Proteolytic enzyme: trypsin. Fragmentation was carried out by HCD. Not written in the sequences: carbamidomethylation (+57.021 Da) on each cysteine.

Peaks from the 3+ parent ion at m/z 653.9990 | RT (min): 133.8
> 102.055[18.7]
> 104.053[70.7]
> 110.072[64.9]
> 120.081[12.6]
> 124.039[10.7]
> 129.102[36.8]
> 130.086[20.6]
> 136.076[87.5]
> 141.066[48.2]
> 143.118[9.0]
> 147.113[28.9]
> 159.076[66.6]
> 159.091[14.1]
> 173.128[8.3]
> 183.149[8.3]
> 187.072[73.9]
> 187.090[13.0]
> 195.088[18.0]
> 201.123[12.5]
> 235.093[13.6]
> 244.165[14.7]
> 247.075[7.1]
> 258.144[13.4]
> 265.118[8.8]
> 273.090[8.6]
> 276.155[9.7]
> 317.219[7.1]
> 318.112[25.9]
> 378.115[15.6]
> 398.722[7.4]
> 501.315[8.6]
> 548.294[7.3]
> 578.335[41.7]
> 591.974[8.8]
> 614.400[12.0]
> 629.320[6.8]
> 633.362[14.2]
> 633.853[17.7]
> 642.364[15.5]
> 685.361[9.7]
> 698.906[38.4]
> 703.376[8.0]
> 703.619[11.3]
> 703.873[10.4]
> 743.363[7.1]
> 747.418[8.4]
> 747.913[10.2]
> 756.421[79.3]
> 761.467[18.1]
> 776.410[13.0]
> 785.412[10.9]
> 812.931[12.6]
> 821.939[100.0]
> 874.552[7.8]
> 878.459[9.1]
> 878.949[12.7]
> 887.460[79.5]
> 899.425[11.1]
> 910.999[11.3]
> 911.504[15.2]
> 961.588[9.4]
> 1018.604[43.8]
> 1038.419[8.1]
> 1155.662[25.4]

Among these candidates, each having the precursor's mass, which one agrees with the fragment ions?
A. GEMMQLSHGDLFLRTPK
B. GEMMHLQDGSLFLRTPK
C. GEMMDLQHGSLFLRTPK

Choice C (GEMMDLQHGSLFLRTPK). Matching the b and y ions to the spectrum gives 11 for A, 13 for B and 17 for C.

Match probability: 0.99
Peak identities:
ion	m/z
y1	147.113
y2	244.165
y4	501.315
y5	614.400
y6	761.467
y7	874.552
y8	961.588
y9	1018.604
y10	1155.662
y10 2+	578.335
y11 2+	642.364
y12 2+	698.906
y13 2+	756.421
y14 2+	821.939
y14 3+	548.294
y15 2+	887.460
y15 3+	591.974
b2	187.072
b3	318.112
y1-H2O	129.102
y1-NH3	130.086
y11-H2O 2+	633.362
y11-NH3 2+	633.853
y13-H2O 2+	747.418
y13-NH3 2+	747.913
y14-H2O 2+	812.931
y15-H2O 2+	878.459
y15-NH3 2+	878.949
a2	159.076
int. SL-CO	173.128
int. HG	195.088
int. SL	201.123
int. MD	247.075
int. GSL	258.144
int. MMD	378.115
immonium E	102.055
immonium M	104.053
immonium H	110.072
immonium F	120.081